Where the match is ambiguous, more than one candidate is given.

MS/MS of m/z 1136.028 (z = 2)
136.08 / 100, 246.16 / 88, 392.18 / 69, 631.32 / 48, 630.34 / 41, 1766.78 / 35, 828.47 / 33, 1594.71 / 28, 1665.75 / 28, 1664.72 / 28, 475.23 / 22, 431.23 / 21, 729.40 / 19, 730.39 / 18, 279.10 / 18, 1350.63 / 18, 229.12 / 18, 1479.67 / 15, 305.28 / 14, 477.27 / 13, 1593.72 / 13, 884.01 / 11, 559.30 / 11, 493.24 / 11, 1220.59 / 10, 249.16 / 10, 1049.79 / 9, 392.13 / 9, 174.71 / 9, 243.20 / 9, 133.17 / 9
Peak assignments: 246.16 -> y2 +AR; 431.23 -> y4 +AN; 559.30 -> y5 +Q; 630.34 -> y6 +A; 729.40 -> y7 +V; 828.47 -> y8 +V; 1350.63 -> y12; 1479.67 -> y13 +E; 1594.71 -> y14 +D; 1665.75 -> y15 +A; 1766.78 -> y16 +T; 229.12 -> b2 +ID; 392.18 -> b3 +Y; 279.10 -> internal DY; 136.08 -> Imm-Y
Rank 1: IDYLTADEEDN(deam)YVVAQANAR (leaning, 70%) / none of these (doubtful, 30%)
Measured neutral mass: 2270.041 Da

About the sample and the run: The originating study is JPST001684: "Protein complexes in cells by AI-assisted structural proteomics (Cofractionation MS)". Organism: Bacillus subtilis subsp. subtilis str. 168. Experimental condition: strain: 168. Enzyme used for proteolysis: trypsin. Spectrometer: Q Exactive.